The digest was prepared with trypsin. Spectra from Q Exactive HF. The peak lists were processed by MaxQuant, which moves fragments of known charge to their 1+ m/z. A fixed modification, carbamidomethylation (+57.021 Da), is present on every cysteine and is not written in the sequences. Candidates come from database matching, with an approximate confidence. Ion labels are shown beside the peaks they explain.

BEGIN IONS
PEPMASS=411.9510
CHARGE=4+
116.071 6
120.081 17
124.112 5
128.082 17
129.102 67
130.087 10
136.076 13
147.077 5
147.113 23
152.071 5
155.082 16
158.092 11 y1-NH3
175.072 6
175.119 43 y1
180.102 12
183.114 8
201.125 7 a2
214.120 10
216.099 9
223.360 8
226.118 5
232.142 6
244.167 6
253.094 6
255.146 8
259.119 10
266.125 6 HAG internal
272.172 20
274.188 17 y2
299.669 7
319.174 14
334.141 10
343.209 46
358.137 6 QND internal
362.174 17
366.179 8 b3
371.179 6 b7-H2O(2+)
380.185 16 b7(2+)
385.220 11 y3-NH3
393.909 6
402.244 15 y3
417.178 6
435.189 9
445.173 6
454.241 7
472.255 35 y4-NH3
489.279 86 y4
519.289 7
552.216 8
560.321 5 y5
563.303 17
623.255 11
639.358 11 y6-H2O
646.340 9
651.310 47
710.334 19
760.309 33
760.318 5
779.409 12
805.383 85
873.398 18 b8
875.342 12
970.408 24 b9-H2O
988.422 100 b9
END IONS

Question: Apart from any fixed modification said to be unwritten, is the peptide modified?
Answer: None to report.

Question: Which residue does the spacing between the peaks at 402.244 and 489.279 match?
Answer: The gap comes to 87.035. The residue that fits is serine (S), residue mass 87.032.

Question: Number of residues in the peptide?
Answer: 15 residues.

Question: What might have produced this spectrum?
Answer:
  IDHAGHQNDPASQVR (0.99)

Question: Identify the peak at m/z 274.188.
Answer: Peak at m/z 274.188, assigned y2: the last 2 residues (VR), charge 1+.

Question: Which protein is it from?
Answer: Repressible alkaline phosphatase (PHO8, P11491, Saccharomyces cerevisiae), residues 329 to 343.

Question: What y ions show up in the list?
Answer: y1, y2, y3, y4 and y5.